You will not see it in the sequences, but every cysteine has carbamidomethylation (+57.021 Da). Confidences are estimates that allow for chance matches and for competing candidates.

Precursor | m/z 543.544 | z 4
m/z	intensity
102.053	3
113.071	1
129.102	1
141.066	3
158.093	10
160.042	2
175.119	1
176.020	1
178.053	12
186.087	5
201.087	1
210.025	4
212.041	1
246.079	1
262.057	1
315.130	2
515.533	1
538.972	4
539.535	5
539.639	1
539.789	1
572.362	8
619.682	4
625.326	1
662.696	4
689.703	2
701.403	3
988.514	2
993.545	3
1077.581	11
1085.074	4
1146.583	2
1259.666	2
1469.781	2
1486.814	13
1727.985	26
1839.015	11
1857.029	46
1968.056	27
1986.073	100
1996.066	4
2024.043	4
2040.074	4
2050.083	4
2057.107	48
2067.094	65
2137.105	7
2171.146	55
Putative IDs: {"NAEELKARISASAEELRQR": "99%"}
Modified residues: none
Formula: C89H155N31O32
Theoretical neutral mass: 2170.1454 Da
Intensity explained: 73%
Bonds covered: 12 of 18
Protein match: Apolipoprotein A-IV (APOA4, P06727)
Residues: 248-266
Protein's organism: Homo sapiens
Neutral mass: 2170.147 Da
Labelled peaks: y(17) at 1986.073; precursor at 2171.146; y(18) at 2057.107; y(16) at 1857.029; y(17)-H2O at 1968.056; y(15) at 1727.985; y(13) at 1486.814; y(16)-H2O at 1839.015; a(2) at 158.093; y(4) at 572.362; b(2) at 186.087; y(16)³⁺ at 619.682; y(18)-NH3 at 2040.074; y(17)³⁺ at 662.696; y(14)³⁺ at 538.972; y(5) at 701.403; y(17)²⁺ at 993.545; y(10) at 1146.583; y(11) at 1259.666; b(3) at 315.130; y(8) at 988.514; y(13)-NH3 at 1469.781; y(1) at 175.119; AE internal at 201.087

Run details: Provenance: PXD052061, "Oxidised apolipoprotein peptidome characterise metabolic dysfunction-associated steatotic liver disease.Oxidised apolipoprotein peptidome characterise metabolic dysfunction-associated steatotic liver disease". Sample species: Homo sapiens. Serum extracted with two acetonitrile-based methods (low molecular weight proteomics with trypsin digestion; endogenous peptidomics); untargeted LC-MS/MS on Q Exactive, label free, analysed with PEAKS. Sample details: material: serum. The peptides went into the measurement without being digested by a protease. The mass spectrometer was Q Exactive.